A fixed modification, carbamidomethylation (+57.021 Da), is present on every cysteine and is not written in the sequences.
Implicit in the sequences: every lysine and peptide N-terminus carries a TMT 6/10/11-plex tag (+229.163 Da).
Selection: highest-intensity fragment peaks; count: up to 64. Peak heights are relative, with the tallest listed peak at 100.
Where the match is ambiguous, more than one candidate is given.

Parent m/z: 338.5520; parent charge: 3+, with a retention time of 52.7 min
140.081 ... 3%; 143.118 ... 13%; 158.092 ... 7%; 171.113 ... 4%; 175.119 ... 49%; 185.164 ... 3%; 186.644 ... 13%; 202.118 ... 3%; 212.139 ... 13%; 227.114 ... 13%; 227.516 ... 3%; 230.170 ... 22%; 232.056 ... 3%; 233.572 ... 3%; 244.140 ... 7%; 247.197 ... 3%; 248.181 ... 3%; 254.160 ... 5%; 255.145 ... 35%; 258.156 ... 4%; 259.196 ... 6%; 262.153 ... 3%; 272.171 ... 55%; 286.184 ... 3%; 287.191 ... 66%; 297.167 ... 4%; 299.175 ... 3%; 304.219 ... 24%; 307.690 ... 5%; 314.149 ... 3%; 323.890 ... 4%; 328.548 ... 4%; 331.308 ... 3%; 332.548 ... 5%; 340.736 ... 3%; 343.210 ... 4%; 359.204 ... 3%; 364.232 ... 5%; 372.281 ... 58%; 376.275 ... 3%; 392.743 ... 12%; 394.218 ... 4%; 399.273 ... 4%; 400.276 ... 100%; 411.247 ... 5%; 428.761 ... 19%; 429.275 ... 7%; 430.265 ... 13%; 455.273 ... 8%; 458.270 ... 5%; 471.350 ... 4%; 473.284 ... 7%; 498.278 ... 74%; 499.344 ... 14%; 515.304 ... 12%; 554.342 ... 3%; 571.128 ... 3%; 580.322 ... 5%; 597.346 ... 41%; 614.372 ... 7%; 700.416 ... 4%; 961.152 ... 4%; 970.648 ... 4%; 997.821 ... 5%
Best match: GIVSRPR (0.98)
Modifications: only the fixed ones; Elemental formula: C41[13C]4H81N14[15N]O11; Calculated monoisotopic mass: 1012.6345 Da; Precursor error: -0.3 ppm; Bonds covered: 5 of 6; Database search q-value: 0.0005; Protein: Uridine 5'-monophosphate synthase (UMPS, P11172); Location: 42-48; Neutral mass: 1012.634 Da; Order not shown by the fragments: S4-R5
Ion assignments:
- 175.119: y1
- 272.171: y2
- 515.304: y4
- 258.156: y4++
- 614.372: y5
- 307.690: y5++
- 364.232: y6++
- 287.191: b1
- 400.276: b2
- 499.344: b3
- 158.092: y1-NH3
- 254.160: y2-H2O
- 255.145: y2-NH3
- 411.247: y3-NH3
- 498.278: y4-NH3
- 597.346: y5-NH3
- 299.175: y5-NH3++
- 259.196: a1
- 372.281: a2
- 471.350: a3
- 332.548: precursor-H2O+++
- 244.140: int SR
- 343.210: int VSR
- 230.170: intact tag

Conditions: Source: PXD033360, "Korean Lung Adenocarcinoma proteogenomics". The biological source of the sample is Homo sapiens. The sample: material: lung tissue; clinical group: never-smoker lung adenocarcinoma without EGFR or ALK alteration; extract: tryptic peptides, high-pH reversed-phase fraction, global proteome; fraction: 12. The digestion used trypsin. MS/MS on Q Exactive, fragmentation by HCD.